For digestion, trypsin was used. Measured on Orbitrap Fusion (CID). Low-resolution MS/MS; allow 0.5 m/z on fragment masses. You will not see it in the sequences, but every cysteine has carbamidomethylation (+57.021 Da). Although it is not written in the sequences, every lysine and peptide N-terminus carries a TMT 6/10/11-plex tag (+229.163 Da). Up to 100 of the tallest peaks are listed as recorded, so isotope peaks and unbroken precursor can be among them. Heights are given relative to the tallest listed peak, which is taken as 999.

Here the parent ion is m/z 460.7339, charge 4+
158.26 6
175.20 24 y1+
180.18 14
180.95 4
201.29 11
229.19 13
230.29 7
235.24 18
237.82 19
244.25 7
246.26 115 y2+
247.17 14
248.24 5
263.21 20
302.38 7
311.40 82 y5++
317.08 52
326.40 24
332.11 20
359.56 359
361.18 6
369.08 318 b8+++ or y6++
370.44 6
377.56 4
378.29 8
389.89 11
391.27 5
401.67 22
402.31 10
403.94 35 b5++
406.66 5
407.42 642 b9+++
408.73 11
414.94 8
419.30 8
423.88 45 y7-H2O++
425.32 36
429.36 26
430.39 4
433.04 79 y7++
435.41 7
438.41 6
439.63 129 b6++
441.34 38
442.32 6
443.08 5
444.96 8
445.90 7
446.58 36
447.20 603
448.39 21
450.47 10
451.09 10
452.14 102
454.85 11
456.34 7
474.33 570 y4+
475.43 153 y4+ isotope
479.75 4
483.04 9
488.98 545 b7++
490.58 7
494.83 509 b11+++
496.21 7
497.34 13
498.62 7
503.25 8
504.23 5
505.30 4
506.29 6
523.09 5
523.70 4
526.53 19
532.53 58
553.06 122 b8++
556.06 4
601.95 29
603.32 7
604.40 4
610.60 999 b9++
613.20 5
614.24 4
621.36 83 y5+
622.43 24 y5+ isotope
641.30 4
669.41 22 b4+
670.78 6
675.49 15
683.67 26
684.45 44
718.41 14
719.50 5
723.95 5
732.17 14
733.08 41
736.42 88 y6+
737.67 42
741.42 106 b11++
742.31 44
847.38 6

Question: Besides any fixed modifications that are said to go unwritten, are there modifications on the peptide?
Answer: None to report.

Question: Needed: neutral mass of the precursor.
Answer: Mass (neutral) 1838.906 Da, computed as (m/z − 1.00728) × 4.

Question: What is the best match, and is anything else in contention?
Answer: ACAHHAVQDFDLAR
Certainty: firm